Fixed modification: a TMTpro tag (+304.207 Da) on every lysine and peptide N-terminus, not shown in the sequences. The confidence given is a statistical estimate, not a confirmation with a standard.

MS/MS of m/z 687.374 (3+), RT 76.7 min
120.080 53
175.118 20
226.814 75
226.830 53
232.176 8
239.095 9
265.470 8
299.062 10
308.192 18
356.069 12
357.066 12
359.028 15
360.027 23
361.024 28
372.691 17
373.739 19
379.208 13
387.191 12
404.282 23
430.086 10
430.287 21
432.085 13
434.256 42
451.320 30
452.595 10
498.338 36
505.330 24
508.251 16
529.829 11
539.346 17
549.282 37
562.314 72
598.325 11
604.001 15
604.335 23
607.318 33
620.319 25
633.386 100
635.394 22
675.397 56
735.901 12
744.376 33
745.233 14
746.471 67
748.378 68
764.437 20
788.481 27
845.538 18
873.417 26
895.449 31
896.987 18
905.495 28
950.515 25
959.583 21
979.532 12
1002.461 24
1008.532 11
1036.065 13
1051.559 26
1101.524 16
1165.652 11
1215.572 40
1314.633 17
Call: VTQLVNVEEHVEGFR
Match confidence: 0.99
Could also be: none
Mods: only the fixed ones
Molecular formula: C85[13C]7H147N23[15N]2O28
Matched intensity: 35%
Bonds covered: 13 of 14
Annotated peaks:
633.39,b3
746.47,b4
120.08,imm F
1215.57,y10
607.32,y5
744.38,y6
873.42,y7
505.33,b2
1002.46,y8
404.28,b1
959.58,b6
175.12,y1
845.54,b5
372.69,y6++
1314.63,y11
508.25,y4
1101.52,y9
379.21,y3
Further peaks fit a co-eluting peptide: EDAQFITWEHPLIR (3+, m/z 687.04): y4 498.34, b2 549.28, b3 620.32, y5 635.39, b4 748.38, y6 764.44, b5 895.45, y7 950.52, b6 1008.53, y8 1051.56

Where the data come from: Digestion was done with trypsin. The mass spectrometer was Orbitrap Fusion Lumos.